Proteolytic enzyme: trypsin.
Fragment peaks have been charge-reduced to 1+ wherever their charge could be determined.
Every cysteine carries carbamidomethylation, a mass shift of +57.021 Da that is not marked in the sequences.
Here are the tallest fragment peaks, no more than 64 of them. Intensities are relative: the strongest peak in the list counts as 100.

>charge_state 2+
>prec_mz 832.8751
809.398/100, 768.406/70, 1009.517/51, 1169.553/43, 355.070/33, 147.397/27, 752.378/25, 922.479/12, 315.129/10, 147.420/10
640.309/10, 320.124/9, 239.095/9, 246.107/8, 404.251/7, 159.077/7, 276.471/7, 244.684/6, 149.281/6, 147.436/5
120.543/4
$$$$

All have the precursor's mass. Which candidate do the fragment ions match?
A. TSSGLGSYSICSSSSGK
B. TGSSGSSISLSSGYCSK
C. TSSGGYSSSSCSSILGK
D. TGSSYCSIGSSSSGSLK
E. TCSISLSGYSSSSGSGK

The answer is D. For the b and y ions, the match counts are 0 for A, 2 for B, 0 for C, 8 for D and 0 for E.

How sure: 99%
Peak labels:
ion	m/z
b2	159.077
b3	246.107
b4-H2O	315.129
y4	404.251
y8	752.378
y9	809.398
y10	922.479
y11	1009.517
y12	1169.553